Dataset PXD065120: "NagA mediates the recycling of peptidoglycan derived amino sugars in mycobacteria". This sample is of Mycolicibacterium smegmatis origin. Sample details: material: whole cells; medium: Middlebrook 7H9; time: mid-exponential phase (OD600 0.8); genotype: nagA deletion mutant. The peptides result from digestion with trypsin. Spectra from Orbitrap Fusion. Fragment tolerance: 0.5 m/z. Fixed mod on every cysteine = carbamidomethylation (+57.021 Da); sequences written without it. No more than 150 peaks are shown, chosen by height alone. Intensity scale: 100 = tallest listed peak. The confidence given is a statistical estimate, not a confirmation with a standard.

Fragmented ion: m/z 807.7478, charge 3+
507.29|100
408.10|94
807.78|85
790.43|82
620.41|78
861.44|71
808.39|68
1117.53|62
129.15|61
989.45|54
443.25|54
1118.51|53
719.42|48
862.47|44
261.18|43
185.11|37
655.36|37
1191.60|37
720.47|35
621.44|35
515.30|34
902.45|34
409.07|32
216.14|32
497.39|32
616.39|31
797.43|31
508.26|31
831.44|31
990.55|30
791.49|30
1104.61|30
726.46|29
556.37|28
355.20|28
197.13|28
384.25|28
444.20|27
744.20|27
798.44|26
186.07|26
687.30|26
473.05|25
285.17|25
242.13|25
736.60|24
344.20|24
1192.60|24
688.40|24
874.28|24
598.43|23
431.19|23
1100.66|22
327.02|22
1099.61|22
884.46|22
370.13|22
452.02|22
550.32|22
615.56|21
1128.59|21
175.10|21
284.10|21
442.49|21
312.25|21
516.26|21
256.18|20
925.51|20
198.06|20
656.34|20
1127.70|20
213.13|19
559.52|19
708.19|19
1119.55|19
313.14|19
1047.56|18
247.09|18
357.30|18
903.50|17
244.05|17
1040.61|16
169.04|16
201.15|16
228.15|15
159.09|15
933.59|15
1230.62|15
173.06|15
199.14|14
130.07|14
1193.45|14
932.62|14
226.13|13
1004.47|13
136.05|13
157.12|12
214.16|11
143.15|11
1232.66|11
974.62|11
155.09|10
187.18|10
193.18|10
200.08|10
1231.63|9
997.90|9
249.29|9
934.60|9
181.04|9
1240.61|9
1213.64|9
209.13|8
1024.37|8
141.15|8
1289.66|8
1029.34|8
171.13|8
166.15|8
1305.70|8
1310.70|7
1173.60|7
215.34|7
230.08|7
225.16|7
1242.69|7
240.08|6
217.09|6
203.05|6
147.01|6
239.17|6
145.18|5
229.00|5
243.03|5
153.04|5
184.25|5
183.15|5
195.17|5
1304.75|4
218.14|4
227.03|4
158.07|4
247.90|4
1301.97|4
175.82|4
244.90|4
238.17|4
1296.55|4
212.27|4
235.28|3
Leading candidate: KDGTITAGSASQISDGAAAVIVM(+15.99)NK
Conf.: secure, 99%
Not ruled out: nothing close
Mods: oxidation on M23; Elemental formula: C100H173N29O38S; Calculated monoisotopic mass: 2420.2217 Da; Share of listed intensity explained: 41%; Bonds covered: 16 of 24; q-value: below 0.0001; Protein: Probable acetyl-CoA acetyltransferase (MSMEG_4920, A0R1Y7); Protein positions: 234-258; Species: Mycolicibacterium smegmatis; Residues whose order the peaks leave open: K1-I5, T6-A7, G8-S9, S11-Q12, D15-G16
Peak annotations:
y1+ 147.01
y2+ 261.18
y3+ 408.10
y4+ 507.29
y5+ 620.41
y6+ 719.42
y7+ 790.43
y8+ 861.44
y9+ 932.62
y11+ 1104.61
y12+ 1191.60
y13+ 1304.75
b5+ 515.30
b7+ 687.30
b7++ 344.20
b9+ 831.44
b10+ 902.45
b12+ 1117.53
b12++ 559.52
b13+ 1230.62
y1-H2O+ 129.15
y12-H2O+ 1173.60
b2-H2O+ 226.13
b3-NH3+ 284.10
b10-H2O+ 884.46
a2+ 216.14
b11+ or y10+ 989.45
y3+ iso1 409.07
y4+ iso1 508.26
y5+ iso1 621.44
y7+ iso1 791.49
y8+ iso1 862.47
b12+ iso1 1118.51
y12+ iso1 1192.60
b13+ iso1 1231.63